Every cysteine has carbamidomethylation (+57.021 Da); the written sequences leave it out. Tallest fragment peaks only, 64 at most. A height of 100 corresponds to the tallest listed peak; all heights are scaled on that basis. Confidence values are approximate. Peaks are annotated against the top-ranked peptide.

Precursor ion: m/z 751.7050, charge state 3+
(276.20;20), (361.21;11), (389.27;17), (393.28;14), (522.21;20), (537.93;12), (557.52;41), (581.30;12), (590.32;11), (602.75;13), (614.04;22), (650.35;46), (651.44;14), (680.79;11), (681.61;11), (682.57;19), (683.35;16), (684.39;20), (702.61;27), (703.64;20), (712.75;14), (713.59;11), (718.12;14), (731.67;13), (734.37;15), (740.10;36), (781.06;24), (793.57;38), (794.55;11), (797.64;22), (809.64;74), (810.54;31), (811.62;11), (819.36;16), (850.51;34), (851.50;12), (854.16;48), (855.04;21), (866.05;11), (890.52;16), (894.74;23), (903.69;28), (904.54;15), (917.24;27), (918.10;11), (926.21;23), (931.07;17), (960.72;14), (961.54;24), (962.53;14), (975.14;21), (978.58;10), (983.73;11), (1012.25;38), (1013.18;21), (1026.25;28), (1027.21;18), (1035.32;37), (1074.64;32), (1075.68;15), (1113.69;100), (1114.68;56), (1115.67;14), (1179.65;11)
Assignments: 650.35 (y5), 793.57 (b16-H2O++), 1035.32 (y19++), 850.51 (y7), 1074.64 (b11), 702.61 (b14++), 961.54 (b10), 926.21 (y17++), 522.21 (y4), 682.57 (y12++), 931.07 (b18++), 890.52 (b9), 819.36 (b8), 1075.68 (b11 iso1), 393.28 (y3), 651.44 (y5 iso1), 718.12 (y13++), 962.53 (b10 iso1), 851.50 (y7 iso1), 581.30 (b12++ or y10-H2O++), 537.93 (b11++), 1179.65 (y10), 590.32 (y10++), 978.58 (y8)
Top hit: LAMSPFTAAAISNQTVQESMR [confident, 99%]
Modified residues: none
Calculated mass: 2252.0929 Da
Share of listed intensity explained: 34%
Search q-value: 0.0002
Protein: 2-oxoglutarate dehydrogenase, mitochondrial (CHLRE_12g537200v5, A0A2K3D581)
Residues: 109-129
Protein's organism: Chlamydomonas reinhardtii
Observed mass: 2252.093 Da
Stretches of unproven order: L1-A2, M3-S4, P5-A8, S12-N13, T15-V16, S19-R21

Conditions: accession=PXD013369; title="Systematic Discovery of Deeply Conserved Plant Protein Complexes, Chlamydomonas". This one is from Chlamydomonas reinhardtii. Experimental condition: run type: fraction series; strain: UTEX 2337 (cell wall-less); material: whole cells; extract: nuclear extract (CelLytic PN kit); method: size exclusion fractionation (BioSep-SEC-s4000), Orbitrap Fusion; fraction: 27. The peptides come from proteins digested with trypsin. MS2 resolution: low (0.5 m/z tolerance).